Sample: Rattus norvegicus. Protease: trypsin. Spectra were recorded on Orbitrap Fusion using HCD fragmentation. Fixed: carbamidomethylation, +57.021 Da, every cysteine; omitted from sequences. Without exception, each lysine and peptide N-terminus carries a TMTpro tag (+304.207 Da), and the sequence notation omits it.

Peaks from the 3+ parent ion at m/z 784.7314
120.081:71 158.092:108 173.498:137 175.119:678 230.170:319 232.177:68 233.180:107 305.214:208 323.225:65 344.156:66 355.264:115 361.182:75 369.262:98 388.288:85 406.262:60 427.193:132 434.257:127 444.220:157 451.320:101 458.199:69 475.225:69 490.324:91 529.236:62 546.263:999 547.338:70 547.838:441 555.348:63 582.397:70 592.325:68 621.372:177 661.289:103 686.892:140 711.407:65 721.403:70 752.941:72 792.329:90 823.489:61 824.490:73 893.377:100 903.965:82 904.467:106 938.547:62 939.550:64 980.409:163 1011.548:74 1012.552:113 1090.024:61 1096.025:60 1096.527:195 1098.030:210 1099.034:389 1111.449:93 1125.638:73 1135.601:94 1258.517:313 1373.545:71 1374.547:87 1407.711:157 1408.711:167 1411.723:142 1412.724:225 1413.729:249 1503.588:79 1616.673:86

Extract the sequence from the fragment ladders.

In neutral form, the 3+ precursor at m/z 784.7314 has a mass of 2351.172 Da.

y ions: C-terminus first, starting mass water plus a proton (19.018):
y1 175.119: +156.101 = R
y? 361.182: +186.063 = possibly W, or A + D, or E + G
y? 475.225: +114.043 = N
y? 546.263: +71.038 = A
y? 661.289: +115.026 = D
y? 792.329: +131.040 = M
y? 893.377: +101.048 = T
y? 980.409: +87.032 = S
y? 1111.449: +131.040 = M
y? 1258.517: +147.068 = F
y? 1373.545: +115.028 = D
Subtracting the last y ion from MH+: 978.63 = an unread stretch

These steps get as far as [gap 978.63]DFMSTMDAN[gap 186.063]R, leaving the gaps open.

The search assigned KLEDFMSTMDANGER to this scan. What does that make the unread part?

(tmtpro)-K(tmtpro)LE accounts for the 978.63 gap (calc. 978.636).
GE accounts for the 186.063 gap (calc. 186.064).
The whole peptide comes to 2351.175 Da, against 2351.172 measured.

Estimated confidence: 99%
Peak annotations: y1 175.119, y3 361.182, y4 475.225, y5 546.263, y6 661.289, y7 792.329, y8 893.377, y9 980.409, y10 1111.449, y11 1258.517, y12 1373.545, b1^2 369.262, b3^2 490.324, b4^2 547.838, b5^2 621.372, b6^2 686.892, b10^2 903.965, y1-NH3 158.092, y3-NH3 344.156, y4-NH3 458.199, y5-NH3 529.236, b7-H2O^2 721.403, imm(F) 120.081, intact tag 305.214, b10^2 13C 904.467, y12 13C 1374.547